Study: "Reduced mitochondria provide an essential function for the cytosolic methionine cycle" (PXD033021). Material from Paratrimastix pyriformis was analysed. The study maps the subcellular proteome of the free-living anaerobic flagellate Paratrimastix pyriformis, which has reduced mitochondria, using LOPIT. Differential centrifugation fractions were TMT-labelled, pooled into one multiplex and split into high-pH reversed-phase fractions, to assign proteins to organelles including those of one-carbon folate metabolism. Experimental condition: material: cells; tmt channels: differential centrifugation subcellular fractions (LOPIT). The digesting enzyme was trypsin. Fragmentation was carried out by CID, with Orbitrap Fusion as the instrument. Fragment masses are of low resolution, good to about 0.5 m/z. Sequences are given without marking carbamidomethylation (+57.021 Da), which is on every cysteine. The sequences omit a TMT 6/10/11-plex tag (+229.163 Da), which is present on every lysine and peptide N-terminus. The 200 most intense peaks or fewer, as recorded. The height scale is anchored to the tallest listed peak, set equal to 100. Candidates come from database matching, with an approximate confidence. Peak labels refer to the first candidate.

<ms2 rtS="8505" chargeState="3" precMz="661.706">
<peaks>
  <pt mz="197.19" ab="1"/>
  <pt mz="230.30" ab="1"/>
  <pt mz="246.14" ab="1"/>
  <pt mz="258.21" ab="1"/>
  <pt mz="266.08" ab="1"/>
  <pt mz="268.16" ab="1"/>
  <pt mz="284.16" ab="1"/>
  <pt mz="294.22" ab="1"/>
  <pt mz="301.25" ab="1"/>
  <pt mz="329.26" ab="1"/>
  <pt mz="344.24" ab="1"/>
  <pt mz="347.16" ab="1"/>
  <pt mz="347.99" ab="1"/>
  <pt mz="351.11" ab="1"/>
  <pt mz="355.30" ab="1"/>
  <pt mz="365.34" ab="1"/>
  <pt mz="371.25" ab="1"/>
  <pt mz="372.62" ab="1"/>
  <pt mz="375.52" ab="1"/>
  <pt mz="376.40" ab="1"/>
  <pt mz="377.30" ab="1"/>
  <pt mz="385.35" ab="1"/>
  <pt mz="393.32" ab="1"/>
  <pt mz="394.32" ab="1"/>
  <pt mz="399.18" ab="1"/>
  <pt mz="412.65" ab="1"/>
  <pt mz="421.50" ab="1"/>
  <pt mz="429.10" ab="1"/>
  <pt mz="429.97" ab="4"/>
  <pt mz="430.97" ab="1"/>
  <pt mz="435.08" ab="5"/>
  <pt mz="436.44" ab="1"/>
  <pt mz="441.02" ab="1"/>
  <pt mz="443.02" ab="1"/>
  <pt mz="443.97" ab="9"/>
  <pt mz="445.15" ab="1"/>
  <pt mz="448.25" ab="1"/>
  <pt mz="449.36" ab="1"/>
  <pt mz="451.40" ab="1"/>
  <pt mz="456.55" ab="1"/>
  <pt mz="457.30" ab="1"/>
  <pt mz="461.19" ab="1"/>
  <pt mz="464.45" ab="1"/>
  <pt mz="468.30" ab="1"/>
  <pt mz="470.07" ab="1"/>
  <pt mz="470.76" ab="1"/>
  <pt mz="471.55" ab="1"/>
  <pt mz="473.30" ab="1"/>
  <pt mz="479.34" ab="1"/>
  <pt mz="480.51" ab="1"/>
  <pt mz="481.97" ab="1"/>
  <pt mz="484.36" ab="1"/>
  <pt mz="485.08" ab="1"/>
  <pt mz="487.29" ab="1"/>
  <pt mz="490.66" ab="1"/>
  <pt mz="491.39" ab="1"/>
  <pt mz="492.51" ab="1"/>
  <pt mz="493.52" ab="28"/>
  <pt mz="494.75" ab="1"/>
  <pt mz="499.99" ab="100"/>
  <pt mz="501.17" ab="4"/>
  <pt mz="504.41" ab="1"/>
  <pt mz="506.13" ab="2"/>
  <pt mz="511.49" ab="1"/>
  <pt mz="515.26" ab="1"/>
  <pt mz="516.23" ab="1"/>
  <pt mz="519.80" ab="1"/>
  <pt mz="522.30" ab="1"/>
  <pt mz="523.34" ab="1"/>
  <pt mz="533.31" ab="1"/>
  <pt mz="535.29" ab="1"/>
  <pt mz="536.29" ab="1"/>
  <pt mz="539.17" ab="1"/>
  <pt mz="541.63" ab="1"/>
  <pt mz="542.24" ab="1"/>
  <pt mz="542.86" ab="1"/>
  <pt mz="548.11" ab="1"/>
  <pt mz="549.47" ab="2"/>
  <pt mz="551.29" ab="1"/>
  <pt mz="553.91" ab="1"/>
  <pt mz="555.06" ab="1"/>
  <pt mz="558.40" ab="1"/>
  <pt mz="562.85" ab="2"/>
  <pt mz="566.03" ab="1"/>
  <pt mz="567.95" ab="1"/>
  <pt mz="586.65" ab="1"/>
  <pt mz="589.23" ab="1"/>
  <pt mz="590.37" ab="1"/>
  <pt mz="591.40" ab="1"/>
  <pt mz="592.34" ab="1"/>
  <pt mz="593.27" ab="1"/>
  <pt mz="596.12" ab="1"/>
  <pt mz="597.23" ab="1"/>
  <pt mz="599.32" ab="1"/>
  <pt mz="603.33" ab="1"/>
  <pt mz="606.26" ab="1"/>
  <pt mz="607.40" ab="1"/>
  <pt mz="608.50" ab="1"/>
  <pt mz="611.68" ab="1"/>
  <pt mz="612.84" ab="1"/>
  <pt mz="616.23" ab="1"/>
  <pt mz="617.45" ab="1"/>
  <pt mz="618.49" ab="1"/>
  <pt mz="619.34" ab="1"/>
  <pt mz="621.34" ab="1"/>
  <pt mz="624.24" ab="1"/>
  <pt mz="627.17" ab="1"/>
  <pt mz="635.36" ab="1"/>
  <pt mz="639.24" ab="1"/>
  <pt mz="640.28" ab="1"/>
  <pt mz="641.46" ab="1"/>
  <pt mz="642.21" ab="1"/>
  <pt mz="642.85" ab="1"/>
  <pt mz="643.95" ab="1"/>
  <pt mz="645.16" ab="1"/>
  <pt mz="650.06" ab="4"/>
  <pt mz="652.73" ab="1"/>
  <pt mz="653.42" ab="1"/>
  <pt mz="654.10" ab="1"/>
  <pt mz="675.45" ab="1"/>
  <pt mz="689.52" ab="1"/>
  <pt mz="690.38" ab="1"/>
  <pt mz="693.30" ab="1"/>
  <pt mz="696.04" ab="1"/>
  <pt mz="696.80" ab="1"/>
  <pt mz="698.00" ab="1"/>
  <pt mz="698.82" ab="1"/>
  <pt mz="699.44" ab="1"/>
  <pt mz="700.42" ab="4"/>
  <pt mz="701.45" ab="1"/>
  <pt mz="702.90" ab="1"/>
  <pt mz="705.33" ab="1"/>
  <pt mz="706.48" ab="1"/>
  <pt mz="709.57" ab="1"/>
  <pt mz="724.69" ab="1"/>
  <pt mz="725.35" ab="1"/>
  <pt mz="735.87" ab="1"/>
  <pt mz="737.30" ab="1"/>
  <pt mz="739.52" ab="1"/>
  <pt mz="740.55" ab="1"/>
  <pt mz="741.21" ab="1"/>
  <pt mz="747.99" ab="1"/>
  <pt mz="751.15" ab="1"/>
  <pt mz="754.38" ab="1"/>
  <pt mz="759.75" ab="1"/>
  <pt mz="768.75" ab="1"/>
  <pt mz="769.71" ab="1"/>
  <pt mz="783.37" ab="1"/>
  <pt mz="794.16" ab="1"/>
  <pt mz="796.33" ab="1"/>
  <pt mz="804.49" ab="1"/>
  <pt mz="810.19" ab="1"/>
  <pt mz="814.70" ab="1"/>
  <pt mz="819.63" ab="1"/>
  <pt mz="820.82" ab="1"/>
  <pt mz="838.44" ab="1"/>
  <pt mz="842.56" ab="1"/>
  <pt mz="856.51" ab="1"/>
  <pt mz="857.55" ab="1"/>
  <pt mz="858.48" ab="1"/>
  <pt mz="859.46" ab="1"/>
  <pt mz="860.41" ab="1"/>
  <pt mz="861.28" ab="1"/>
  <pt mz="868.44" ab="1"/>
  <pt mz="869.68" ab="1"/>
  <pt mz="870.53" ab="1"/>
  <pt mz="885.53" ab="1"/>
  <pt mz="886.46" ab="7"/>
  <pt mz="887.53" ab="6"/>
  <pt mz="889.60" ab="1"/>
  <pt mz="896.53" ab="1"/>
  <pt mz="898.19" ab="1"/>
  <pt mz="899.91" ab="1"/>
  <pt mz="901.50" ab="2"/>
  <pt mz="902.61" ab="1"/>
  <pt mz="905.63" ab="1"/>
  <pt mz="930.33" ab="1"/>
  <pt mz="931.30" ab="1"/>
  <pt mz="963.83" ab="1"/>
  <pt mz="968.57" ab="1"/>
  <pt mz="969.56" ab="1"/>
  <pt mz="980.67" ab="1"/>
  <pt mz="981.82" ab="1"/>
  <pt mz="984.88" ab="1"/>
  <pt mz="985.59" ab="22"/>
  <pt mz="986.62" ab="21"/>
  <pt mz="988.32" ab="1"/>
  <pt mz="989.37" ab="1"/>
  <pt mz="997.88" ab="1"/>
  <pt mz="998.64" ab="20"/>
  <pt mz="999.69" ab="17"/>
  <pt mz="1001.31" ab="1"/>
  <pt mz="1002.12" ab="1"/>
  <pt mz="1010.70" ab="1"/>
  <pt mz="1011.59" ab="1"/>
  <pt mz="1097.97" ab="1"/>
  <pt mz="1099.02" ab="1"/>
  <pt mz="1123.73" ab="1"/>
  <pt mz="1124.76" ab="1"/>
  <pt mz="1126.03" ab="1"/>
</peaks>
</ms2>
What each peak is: 998.64 y10+, 499.99 y10++, 700.42 b4+, 886.46 b5+, 443.97 b5++, 985.59 b6+, 493.52 b6++, 701.45 b4+ isotope
Possible peptides:
  VWANWVPPVVASTTAR: 0.90
Mods: only the fixed ones; Calculated mass: 1982.0941 Da; Backbone bonds with an ion: 3 of 15; Protein: Ribonuclease TUDOR 1 (PAPYR_394, A0ABQ8UVL2); Organism: Paratrimastix pyriformis; Observed mass: 1982.096 Da